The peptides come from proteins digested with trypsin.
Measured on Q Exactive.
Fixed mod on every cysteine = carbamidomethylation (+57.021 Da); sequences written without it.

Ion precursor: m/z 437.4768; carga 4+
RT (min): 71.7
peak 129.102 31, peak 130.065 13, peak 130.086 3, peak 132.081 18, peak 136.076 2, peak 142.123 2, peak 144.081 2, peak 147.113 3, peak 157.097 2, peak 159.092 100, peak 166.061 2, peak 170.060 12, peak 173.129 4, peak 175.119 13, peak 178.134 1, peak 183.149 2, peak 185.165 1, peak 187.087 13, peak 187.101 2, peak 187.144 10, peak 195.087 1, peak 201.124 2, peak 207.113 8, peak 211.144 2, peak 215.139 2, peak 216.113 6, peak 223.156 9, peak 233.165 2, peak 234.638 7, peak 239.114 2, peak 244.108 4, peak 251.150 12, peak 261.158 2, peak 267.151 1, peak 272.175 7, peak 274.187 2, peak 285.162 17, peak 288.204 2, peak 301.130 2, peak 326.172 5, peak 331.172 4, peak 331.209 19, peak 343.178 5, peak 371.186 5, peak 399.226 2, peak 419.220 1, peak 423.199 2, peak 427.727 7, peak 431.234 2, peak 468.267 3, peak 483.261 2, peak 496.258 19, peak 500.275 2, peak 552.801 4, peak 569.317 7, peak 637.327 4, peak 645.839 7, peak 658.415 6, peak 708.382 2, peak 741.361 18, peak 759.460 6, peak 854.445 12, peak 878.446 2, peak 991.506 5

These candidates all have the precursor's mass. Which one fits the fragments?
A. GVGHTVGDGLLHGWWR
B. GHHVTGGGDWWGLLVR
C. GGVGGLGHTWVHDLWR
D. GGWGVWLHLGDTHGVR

D - GGWGVWLHLGDTHGVR. Matched b and y ion counts: 6 for A, 5 for B, 1 for C and 17 for D.

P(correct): 99%
Annotation: 159.092 immonium W, 129.102 internal-GV-CO, 331.209 y3, 496.258 y9++, 741.361 y7, 285.162 y5++, 175.119 y1, 854.445 y8, 251.150 internal-LH, 223.156 internal-LH-CO, 569.317 y5, 645.839 y11++, 427.727 y8++, 234.638 y4++, 216.113 internal-GW-CO, 371.186 y7++, 343.178 internal-WGV, 991.506 y9, 637.327 y11-NH3++, 552.801 y10++, 244.108 internal-GW, 331.172 y9+++, 468.267 y4, 423.199 internal-HLGD, 157.097 internal-GV, 239.114 internal-TH, 274.187 y2, 301.130 b3, 195.087 internal-HG